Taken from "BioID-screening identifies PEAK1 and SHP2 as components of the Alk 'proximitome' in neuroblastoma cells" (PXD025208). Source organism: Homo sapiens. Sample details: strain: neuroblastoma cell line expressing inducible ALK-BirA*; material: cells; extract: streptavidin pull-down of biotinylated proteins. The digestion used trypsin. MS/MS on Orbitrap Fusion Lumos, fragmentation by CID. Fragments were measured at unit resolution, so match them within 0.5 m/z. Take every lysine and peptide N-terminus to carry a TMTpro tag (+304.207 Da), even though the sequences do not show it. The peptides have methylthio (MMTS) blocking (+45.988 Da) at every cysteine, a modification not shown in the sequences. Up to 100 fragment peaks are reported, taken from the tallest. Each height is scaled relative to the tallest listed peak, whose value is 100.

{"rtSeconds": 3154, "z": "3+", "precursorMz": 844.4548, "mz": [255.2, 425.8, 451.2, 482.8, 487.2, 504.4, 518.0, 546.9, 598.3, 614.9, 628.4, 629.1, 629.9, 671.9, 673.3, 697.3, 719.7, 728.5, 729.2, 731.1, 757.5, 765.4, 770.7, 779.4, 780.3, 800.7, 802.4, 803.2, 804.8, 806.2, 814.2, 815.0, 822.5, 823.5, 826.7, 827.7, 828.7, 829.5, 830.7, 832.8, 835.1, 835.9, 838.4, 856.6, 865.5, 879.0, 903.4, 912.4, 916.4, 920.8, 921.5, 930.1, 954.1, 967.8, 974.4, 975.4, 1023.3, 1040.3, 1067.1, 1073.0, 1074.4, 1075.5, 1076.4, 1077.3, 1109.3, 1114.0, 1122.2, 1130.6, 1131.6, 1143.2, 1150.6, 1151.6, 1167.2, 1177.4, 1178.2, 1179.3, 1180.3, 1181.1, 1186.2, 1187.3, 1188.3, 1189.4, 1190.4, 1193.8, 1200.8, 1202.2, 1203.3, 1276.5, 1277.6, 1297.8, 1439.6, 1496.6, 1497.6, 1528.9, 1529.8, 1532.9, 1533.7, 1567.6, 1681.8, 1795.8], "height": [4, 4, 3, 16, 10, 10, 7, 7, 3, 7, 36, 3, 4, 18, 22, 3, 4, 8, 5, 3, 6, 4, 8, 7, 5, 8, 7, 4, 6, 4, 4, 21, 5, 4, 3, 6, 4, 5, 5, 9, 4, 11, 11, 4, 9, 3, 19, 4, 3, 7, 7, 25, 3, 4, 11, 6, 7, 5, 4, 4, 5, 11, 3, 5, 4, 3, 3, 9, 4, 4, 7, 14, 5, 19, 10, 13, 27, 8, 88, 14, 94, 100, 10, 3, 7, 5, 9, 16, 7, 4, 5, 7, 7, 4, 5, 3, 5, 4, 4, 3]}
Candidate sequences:
1. KLNAGYSNTATEWSQPR [99%]
Modifications: only the fixed ones; Bond coverage: 14 of 16; Protein's organism: Homo sapiens; Residues whose order the peaks leave open: K1-L2, S14-Q15
Fragment matches: y(4) 487.2, y(5) 673.3, y(6) 802.4, y(7) 903.4, y(8) 974.4, y(9) 1075.5, y(10) 1189.4, y(11) 1276.5, y(12) 1439.6, y(13) 1496.6, y(14) 1567.6, y(15) 1681.8, b(2)^2 425.8, b(3)^2 482.8, b(5)^2 546.9, b(6)^2 628.4, b(7)^2 671.9, b(9)^2 779.4, b(10)^2 815.0, b(11)^2 865.5, b(12)^2 930.1, b(15)^2 1130.6, b(16)^2 1179.3, b(9)-H2O^2 770.7, a(2) 822.5, y(15)-NH3^2 or y(15)-H2O^2 832.8, p-H2O^3 838.4, y(8) iso1 975.4, y(9) iso1 1076.4, y(10) iso1 1190.4, y(11) iso1 1277.6, y(13) iso1 1497.6